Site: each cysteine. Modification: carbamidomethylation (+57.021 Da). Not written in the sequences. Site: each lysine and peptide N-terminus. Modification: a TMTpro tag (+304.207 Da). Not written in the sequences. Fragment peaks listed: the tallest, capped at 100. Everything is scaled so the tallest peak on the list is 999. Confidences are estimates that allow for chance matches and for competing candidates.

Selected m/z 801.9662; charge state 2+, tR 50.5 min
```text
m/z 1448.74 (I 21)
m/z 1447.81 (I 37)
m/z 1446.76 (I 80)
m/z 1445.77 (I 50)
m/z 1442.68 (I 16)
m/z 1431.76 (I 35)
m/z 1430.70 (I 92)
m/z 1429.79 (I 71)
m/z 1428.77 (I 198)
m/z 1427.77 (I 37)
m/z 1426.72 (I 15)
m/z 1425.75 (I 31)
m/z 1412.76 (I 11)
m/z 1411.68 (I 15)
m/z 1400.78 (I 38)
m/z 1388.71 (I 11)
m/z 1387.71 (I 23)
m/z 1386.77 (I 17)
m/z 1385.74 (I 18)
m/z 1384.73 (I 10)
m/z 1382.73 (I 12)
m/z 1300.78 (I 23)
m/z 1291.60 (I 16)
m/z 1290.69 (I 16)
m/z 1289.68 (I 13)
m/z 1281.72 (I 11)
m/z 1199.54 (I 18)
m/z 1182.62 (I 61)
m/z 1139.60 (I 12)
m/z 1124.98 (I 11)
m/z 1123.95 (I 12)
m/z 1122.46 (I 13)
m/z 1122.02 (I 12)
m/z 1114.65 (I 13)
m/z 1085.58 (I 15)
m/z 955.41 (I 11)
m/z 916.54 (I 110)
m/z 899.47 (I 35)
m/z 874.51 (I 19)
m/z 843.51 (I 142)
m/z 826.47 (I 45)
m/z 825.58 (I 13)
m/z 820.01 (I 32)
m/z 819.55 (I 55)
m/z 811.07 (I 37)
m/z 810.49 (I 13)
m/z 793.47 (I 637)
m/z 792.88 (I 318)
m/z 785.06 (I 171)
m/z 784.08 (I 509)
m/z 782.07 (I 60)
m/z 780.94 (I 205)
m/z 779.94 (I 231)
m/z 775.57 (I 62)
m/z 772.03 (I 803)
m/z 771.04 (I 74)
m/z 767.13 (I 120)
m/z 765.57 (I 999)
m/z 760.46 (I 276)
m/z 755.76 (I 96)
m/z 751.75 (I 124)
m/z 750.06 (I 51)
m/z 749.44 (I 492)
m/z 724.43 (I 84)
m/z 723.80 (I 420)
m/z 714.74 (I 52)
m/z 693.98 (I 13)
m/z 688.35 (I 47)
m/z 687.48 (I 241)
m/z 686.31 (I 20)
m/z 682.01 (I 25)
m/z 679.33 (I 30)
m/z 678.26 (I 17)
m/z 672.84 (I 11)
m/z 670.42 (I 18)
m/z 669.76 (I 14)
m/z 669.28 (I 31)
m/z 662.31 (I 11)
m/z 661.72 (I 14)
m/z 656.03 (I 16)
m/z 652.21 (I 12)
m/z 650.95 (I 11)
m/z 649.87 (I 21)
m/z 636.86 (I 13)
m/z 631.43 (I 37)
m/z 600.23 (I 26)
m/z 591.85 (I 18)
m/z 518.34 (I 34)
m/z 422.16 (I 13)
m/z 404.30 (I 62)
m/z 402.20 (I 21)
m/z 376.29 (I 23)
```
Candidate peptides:
1. VNLERPTSVGAR: high
Modifications: only the fixed ones
Monoisotopic mass: 1601.9174 Da
Error: +0.3 ppm
Bond coverage: 8 of 11
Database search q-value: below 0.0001
From protein: Riboflavin synthase (KY5_1193c, A0A291Q3A3)
Position in protein: 81-92
Taxon: Streptomyces formicae
Observed mass: 1601.918 Da
Order not fixed by the main ion series: P6-S8, G10-A11
Peak identities:
- a1, 376.29
- y4, 402.20
- b1, 404.30
- b2, 518.34
- b3, 631.43
- y7, 687.48
- y7 M+1, 688.35
- b4, 760.46
- precursor-H2O 2+, 792.88
- y8-NH3, 826.47
- y8, 843.51
- b5-NH3, 899.47
- b5, 916.54
- y11-NH3, 1182.62
- b9, 1300.78
- a11, 1400.78
- b11, 1428.77
- b11 M+1, 1429.79

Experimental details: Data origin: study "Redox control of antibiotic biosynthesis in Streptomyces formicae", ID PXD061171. Sample organism: Streptomyces formicae. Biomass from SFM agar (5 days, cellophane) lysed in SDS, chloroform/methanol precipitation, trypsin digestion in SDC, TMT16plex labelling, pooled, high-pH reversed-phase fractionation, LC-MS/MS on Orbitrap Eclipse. Experimental condition: material: whole-cell biomass; medium: SFM agar; time: 5 days growth. The digesting enzyme was trypsin. MS instrument: Orbitrap Eclipse | fragmentation: CID. MS2 resolution: low (0.5 m/z tolerance).